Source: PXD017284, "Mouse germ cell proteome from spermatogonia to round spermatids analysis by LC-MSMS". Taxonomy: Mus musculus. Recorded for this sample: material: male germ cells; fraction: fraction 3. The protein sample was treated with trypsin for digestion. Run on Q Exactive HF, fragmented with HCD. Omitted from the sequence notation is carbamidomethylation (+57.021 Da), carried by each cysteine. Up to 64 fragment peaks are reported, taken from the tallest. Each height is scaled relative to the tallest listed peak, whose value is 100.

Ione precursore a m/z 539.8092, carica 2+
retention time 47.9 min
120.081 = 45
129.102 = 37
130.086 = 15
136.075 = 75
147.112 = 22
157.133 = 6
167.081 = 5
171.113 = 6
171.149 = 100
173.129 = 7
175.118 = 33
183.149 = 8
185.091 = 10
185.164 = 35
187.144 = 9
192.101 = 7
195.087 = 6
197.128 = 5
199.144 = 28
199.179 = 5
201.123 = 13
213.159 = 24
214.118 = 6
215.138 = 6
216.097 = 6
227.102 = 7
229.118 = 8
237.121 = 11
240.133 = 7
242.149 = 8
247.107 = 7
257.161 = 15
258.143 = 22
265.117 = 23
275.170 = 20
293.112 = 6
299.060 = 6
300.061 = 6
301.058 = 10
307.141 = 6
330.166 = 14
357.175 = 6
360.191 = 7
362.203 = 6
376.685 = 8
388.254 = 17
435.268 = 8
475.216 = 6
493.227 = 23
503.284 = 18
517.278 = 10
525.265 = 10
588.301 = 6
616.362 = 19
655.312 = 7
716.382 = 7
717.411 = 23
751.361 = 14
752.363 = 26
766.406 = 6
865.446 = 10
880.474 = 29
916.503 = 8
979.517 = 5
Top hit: VVYTIDIQK, 99%
PTMs: none
Chemical formula: C50H83N11O15
Backbone bonds with an ion: 7 of 8
Neutral mass: 1077.604 Da
Stretches of unproven order: none
Interpreted peaks:
120.081 = 45 "?"
129.102 = 37 "y1-H2O"
130.086 = 15 "y1-NH3"
136.075 = 75 "immonium Y"
147.112 = 22 "y1"
157.133 = 6 "?"
167.081 = 5 "?"
171.113 = 6 "?"
171.149 = 100 "a2"
173.129 = 7 "?"
175.118 = 33 "?"
183.149 = 8 "?"
185.091 = 10 "?"
185.164 = 35 "?"
187.144 = 9 "TI-CO internal"
192.101 = 7 "?"
195.087 = 6 "?"
197.128 = 5 "TI-H2O internal"
199.144 = 28 "b2"
199.179 = 5 "?"
201.123 = 13 "ID-CO internal"
213.159 = 24 "?"
214.118 = 6 "?"
215.138 = 6 "TI internal"
216.097 = 6 "?"
227.102 = 7 "?"
229.118 = 8 "ID internal"
237.121 = 11 "YT-CO internal"
240.133 = 7 "?"
242.149 = 8 "IQ internal"
247.107 = 7 "YT-H2O internal"
257.161 = 15 "y2-H2O"
258.143 = 22 "y2-NH3"
265.117 = 23 "YT internal"
275.170 = 20 "y2"
293.112 = 6 "?"
299.060 = 6 "?"
300.061 = 6 "?"
301.058 = 10 "?"
307.141 = 6 "?"
330.166 = 14 "TID internal"
357.175 = 6 "DIQ internal"
360.191 = 7 "?"
362.203 = 6 "b3"
376.685 = 8 "?"
388.254 = 17 "y3"
435.268 = 8 "?"
475.216 = 6 "?"
493.227 = 23 "YTID internal"
503.284 = 18 "y4"
517.278 = 10 "?"
525.265 = 10 "?"
588.301 = 6 "?"
616.362 = 19 "y5"
655.312 = 7 "?"
716.382 = 7 "?"
717.411 = 23 "y6"
751.361 = 14 "?"
752.363 = 26 "?"
766.406 = 6 "?"
865.446 = 10 "?"
880.474 = 29 "y7"
916.503 = 8 "?"
979.517 = 5 "?"